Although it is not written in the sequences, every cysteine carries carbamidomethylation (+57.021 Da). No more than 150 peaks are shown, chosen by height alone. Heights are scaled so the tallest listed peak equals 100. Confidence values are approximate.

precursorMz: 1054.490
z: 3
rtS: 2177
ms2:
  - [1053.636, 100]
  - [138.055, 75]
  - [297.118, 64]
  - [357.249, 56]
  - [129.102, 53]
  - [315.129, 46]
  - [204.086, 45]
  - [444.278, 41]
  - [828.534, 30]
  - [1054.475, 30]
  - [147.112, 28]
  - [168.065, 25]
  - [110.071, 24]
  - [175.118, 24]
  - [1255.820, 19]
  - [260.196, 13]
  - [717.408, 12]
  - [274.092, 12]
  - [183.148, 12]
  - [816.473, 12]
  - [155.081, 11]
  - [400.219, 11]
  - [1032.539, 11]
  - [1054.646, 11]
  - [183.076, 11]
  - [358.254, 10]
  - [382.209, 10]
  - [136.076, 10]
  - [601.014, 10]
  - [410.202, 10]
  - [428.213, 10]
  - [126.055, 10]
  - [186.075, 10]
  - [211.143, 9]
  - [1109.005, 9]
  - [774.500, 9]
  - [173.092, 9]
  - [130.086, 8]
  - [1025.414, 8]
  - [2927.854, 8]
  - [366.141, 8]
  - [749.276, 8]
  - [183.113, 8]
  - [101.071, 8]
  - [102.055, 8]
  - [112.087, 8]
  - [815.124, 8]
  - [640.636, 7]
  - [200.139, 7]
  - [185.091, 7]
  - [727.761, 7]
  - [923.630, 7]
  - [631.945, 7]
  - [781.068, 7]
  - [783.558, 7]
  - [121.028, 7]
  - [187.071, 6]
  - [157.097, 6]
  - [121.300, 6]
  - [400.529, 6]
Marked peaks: 297.12 = b3-H2O, 357.25 = y3, 129.10 = y1-H2O, 315.13 = b3, 444.28 = y4, 147.11 = y1, 110.07 = H immonium, 260.20 = y2, 717.41 = y7, 183.15 = int PL-CO, 816.47 = y8, 400.22 = a4, 1032.54 = y10, 183.08 = b2-H2O, 358.25 = y3+i, 410.20 = b4-H2O, 428.21 = b4, 211.14 = int PL, 1109.01 = y21-NH3^2, 173.09 = a2, 130.09 = y1-NH3, 101.07 = Q immonium, 102.06 = a1, 185.09 = int SP, 157.10 = int SP-CO
Candidates:
  EANLQQNEEKNHSDSSTSESEVSSVSPLK at M+1, 90%
Elemental formula: C127H206N38O56 | Protein match: Serine/threonine-protein phosphatase 4 regulatory subunit 2 (PPP4R2, Q9NY27) | Taxon: Homo sapiens | Stretches of unproven order: E1-N3, Q5-E19, S20-E21, S23-V25

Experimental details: The sample was taken from Homo sapiens. Cytoplasmic protein fraction of PBMCs, tryptic digest, shotgun LC-MS/MS on a Q Exactive. Proteins were subjected to digestion with trypsin. Precursor fragmentation: HCD.